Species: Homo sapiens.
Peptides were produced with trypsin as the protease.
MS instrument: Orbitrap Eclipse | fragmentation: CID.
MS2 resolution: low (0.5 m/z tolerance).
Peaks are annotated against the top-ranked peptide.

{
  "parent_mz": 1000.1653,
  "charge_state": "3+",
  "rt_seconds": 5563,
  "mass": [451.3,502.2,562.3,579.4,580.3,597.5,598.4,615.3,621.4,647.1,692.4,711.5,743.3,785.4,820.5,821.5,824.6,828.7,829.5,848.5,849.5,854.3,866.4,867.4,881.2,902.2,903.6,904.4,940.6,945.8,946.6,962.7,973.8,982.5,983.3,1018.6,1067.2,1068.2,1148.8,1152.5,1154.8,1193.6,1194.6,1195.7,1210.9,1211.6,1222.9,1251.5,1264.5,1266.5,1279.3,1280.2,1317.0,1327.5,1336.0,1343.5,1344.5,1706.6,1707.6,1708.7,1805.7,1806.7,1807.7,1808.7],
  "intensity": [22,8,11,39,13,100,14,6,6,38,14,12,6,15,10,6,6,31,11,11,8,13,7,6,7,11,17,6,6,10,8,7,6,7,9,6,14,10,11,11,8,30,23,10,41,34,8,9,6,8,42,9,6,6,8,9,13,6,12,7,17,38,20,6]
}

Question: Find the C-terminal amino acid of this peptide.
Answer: K, that is, lysine.

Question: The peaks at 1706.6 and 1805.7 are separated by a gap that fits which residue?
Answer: Observed 99.1, residue mass 99.1, matched to valine (V).

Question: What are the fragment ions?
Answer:
451.3	y1
562.3	y2-NH3
579.4	y2
580.3	y2 isotope
597.5	y7++
647.1	y8++
692.4	y3
711.5	y9++
785.4	y10++
820.5	y4
821.5	y4 isotope
828.7	y11++
854.3	b14++
866.4	b7
902.2	y12++
903.6	b15++
945.8	y13++
1067.2	y15++
1148.8	y16++
1193.6	y7
1194.6	y7 isotope
1210.9	b20++
1343.5	b11
1706.6	b14
1805.7	b15

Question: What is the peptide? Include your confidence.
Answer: NTLNPYYNESFSFEVPFEQIQK[+304.2071]
Assignment confidence: firm

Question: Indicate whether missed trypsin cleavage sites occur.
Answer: No, none.

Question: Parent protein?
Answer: Synaptotagmin-1 (SYT1, P21579), residues 334 to 355.